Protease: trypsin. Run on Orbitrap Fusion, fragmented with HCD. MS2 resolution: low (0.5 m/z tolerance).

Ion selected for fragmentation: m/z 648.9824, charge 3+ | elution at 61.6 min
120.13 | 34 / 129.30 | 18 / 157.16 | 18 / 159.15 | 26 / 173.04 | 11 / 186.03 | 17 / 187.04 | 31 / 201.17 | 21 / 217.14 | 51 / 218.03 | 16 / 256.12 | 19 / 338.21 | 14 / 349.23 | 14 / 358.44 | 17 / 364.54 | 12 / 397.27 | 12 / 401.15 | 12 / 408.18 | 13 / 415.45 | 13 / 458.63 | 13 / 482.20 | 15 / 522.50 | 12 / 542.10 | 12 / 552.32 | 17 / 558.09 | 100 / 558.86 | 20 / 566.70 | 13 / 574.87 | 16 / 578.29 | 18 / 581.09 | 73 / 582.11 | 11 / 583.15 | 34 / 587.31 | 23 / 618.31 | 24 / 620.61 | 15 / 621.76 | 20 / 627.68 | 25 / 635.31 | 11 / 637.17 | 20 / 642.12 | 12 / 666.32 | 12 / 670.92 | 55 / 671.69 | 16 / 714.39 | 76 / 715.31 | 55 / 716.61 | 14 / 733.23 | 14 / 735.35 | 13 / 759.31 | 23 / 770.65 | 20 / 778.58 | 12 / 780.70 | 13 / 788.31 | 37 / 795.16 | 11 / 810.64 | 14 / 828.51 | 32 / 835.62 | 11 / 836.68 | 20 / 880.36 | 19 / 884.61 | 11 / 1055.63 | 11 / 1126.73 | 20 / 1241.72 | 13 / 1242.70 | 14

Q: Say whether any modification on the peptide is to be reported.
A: No.

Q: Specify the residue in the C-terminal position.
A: Lysine (K).

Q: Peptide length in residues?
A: Length: 19 residues.

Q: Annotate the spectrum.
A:
y16^3 558.09
y14^2 714.39
y13^2 670.92
y15^2 788.31
imm. F 120.13
y8 828.51
b2 187.04
a2 159.15
b6-H2O or y17^3 587.31
y16^2 836.68
y11 1126.73
y12^2 621.76
b3-H2O 256.12
y17^2 880.36
y6 578.29
y7^2 358.44
y12 1241.72
y10 1055.63

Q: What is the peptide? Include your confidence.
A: GESPFSVDANLLHASSEGK, probability 99%

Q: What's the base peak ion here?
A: m/z 558.09 represents y16^3, namely the last 16 residues (PFSVDANLLHASSEGK), charge 3+.